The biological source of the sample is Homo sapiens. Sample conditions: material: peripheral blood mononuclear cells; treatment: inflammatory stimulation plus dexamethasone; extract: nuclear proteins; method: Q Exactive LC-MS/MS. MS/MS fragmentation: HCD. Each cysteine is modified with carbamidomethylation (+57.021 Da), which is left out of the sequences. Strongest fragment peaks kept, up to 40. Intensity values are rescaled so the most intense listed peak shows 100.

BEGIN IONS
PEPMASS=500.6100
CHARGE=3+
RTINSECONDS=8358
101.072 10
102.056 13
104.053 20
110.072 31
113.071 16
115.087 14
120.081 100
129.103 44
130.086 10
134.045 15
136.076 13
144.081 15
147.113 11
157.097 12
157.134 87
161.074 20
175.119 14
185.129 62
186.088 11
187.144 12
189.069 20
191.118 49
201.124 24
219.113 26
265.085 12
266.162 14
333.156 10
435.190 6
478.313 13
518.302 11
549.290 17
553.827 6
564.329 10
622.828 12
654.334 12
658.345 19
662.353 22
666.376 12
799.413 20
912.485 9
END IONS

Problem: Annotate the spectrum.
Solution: {"y1": 134.045, "y2": 265.085, "y4": 435.190, "y6": 662.353, "y7": 799.413, "y10++": 549.290, "y11++": 622.828, "y12++": 658.345, "b2": 185.129, "a2": 157.134, "int(GM-CO)": 161.074, "int(GQ)": 186.088, "int(GM)": 189.069, "int(AF-CO)": 191.118, "int(AF)": 219.113, "int(HK)": 266.162, "int(FGQ)": 333.156, "int(LHKV)": 478.313, "imm. Q": 101.072, "imm. M": 104.053, "imm. H": 110.072, "imm. F": 120.081}

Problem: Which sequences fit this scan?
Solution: LAAFGQLHKVLGMD
Estimated confidence: probable, 90%

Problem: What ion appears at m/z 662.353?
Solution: mz=662.353; ion=y6; description=the last 6 residues (KVLGMD), charge 1+

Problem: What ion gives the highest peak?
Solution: It is imm. F at m/z 120.081: the immonium ion of phenylalanine.

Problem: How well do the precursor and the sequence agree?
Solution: Theoretical m/z = 500.6061, thus error = +7.7 ppm.